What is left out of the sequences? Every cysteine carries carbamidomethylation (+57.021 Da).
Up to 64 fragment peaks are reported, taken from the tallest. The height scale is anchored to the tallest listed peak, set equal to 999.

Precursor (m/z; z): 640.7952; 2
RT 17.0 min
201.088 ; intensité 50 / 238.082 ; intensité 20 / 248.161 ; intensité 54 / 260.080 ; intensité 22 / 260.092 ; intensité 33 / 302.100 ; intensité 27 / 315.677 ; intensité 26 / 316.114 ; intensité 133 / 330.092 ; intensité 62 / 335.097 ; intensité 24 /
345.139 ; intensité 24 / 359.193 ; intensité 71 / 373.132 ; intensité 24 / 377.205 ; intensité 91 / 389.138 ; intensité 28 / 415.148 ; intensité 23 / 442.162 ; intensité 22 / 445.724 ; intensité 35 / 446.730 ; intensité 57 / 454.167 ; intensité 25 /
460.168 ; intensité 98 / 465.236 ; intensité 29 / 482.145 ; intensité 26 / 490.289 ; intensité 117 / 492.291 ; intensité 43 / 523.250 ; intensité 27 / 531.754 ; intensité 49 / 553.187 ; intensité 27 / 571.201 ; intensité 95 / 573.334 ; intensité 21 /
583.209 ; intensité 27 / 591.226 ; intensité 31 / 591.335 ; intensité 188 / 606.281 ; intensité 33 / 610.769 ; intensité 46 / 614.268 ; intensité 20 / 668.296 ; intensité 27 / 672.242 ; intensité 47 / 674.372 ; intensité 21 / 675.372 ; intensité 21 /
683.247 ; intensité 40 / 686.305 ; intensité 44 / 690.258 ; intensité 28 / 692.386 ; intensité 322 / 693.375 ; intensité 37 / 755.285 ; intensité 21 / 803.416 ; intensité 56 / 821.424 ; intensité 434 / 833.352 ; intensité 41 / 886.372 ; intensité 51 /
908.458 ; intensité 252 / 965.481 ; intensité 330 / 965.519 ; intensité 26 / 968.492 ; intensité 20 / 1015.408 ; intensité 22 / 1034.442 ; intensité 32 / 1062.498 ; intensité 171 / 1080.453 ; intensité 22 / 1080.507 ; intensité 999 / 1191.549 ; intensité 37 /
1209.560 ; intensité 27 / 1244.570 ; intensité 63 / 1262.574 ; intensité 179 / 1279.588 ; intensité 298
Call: AEDGSETTLETK - 99%
PTMs: none | Molecular formula: C51H85N13O25 | Calculated monoisotopic mass: 1279.5780 Da | Precursor mass error: -1.6 ppm | Intensity explained: 71% | Bond coverage: 10 of 11 | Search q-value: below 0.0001 | From protein: Dihydrolipoyl dehydrogenase (CCNA_00346, A0A0H3C3C8) | Location: 127-138
Annotated peaks:
201.088 ; intensité 50 <b2> / 238.082 ; intensité 20 <none> / 248.161 ; intensité 54 <y2> / 260.080 ; intensité 22 <none> / 260.092 ; intensité 33 <none> / 302.100 ; intensité 27 <EDG internal> / 315.677 ; intensité 26 <none> / 316.114 ; intensité 133 <b3> / 330.092 ; intensité 62 <none> / 335.097 ; intensité 24 <none> /
345.139 ; intensité 24 <a4> / 359.193 ; intensité 71 <y3-H2O> / 373.132 ; intensité 24 <b4> / 377.205 ; intensité 91 <y3> / 389.138 ; intensité 28 <none> / 415.148 ; intensité 23 <none> / 442.162 ; intensité 22 <b5-H2O> / 445.724 ; intensité 35 <y8-H2O^2> / 446.730 ; intensité 57 <none> / 454.167 ; intensité 25 <none> /
460.168 ; intensité 98 <b5> / 465.236 ; intensité 29 <none> / 482.145 ; intensité 26 <none> / 490.289 ; intensité 117 <y4> / 492.291 ; intensité 43 <none> / 523.250 ; intensité 27 <none> / 531.754 ; intensité 49 <y10-H2O^2> / 553.187 ; intensité 27 <none> / 571.201 ; intensité 95 <b6-H2O> / 573.334 ; intensité 21 <none> /
583.209 ; intensité 27 <none> / 591.226 ; intensité 31 <none> / 591.335 ; intensité 188 <y5> / 606.281 ; intensité 33 <none> / 610.769 ; intensité 46 <none> / 614.268 ; intensité 20 <none> / 668.296 ; intensité 27 <none> / 672.242 ; intensité 47 <b7-H2O> / 674.372 ; intensité 21 <y6-H2O> / 675.372 ; intensité 21 <none> /
683.247 ; intensité 40 <none> / 686.305 ; intensité 44 <none> / 690.258 ; intensité 28 <b7> / 692.386 ; intensité 322 <y6> / 693.375 ; intensité 37 <none> / 755.285 ; intensité 21 <none> / 803.416 ; intensité 56 <y7-H2O> / 821.424 ; intensité 434 <y7> / 833.352 ; intensité 41 <none> / 886.372 ; intensité 51 <b9-H2O> /
908.458 ; intensité 252 <y8> / 965.481 ; intensité 330 <y9> / 965.519 ; intensité 26 <none> / 968.492 ; intensité 20 <none> / 1015.408 ; intensité 22 <none> / 1034.442 ; intensité 32 <none> / 1062.498 ; intensité 171 <y10-H2O> / 1080.453 ; intensité 22 <none> / 1080.507 ; intensité 999 <y10> / 1191.549 ; intensité 37 <y11-H2O> /
1209.560 ; intensité 27 <y11> / 1244.570 ; intensité 63 <none> / 1262.574 ; intensité 179 <none> / 1279.588 ; intensité 298 <none>

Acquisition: The sample under study is from Caulobacter vibrioides NA1000. Sample conditions: strain: NA1000; material: whole cells. Protein cleavage by trypsin. Instrument = timsTOF Pro.